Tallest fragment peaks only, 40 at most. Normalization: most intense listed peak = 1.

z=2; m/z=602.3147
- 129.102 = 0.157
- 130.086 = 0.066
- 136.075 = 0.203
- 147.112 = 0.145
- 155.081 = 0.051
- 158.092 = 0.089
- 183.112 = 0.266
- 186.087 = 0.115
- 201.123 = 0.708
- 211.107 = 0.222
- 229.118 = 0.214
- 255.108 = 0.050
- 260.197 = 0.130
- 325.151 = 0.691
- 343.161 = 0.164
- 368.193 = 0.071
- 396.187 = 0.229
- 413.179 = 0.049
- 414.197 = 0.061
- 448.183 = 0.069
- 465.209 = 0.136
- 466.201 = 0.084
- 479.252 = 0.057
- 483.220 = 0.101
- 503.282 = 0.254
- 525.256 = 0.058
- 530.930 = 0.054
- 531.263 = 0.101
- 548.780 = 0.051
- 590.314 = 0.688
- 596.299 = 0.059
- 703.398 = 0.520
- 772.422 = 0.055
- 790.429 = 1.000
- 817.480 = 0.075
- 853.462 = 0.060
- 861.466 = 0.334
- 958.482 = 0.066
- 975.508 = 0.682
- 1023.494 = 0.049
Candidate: EVNASLSGGELK
Confidence: secure
Formula: C50H86N14O20; Precursor error: +0.5 ppm; Share of listed intensity explained: 83%; Bond coverage: 8 of 11; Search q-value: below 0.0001; Measured neutral mass: 1202.615 Da
Fragment matches: y1 147.112, y2 260.197, y5 503.282, y6 590.314, y7 703.398, y8 790.429, y9 861.466, y10 975.508, b2 229.118, b3 343.161, b4 414.197, y1-H2O 129.102, y1-NH3 130.086, y8-H2O 772.422, y10-NH3 958.482, y10-H2O++ 479.252, b2-H2O 211.107, b3-H2O 325.151, b4-H2O 396.187, b5-H2O 483.220, b6-H2O 596.299, a2 201.123, int NA-CO 158.092, int NA 186.087

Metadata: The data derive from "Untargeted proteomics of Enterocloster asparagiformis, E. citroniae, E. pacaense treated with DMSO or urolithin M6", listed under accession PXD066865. Protease used: trypsin. Instrument for these spectra: Orbitrap Fusion.